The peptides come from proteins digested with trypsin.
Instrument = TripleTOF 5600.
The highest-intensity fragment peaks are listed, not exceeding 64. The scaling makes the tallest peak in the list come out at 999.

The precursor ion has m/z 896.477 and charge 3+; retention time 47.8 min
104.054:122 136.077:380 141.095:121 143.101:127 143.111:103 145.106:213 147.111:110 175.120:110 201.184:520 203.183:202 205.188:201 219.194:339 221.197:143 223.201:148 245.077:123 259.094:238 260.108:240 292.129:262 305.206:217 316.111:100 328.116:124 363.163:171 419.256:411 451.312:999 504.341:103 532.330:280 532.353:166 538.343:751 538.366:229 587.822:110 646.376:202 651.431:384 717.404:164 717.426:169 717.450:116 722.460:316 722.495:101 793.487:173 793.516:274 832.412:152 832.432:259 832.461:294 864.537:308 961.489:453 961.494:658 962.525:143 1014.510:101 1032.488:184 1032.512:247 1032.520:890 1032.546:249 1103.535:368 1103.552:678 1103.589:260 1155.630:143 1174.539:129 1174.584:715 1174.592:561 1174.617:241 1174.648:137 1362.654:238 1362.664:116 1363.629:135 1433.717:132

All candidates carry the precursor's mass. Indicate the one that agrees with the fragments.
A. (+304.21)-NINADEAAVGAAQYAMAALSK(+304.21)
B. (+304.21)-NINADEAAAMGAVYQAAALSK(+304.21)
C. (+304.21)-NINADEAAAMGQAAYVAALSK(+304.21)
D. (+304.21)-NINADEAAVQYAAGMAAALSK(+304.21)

(+304.21)-NINADEAAAMGAVYQAAALSK(+304.21), candidate B.

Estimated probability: 99%
Marked peaks:
mz,ion
451.312,y1
538.343,y2
651.431,y3
722.460,y4
793.516,y5
864.537,y6
419.256,b1
532.330,b2
646.376,b3
717.426,b4
832.432,b5
961.489,b6
1032.520,b7
1103.552,b8
1174.592,b9
1362.664,b11
1433.717,b12
1014.510,b7-H2O
504.341,a2
245.077,int DE
292.129,int YQ
316.111,int ADE
363.163,int YQA
104.054,M immonium
136.077,Y immonium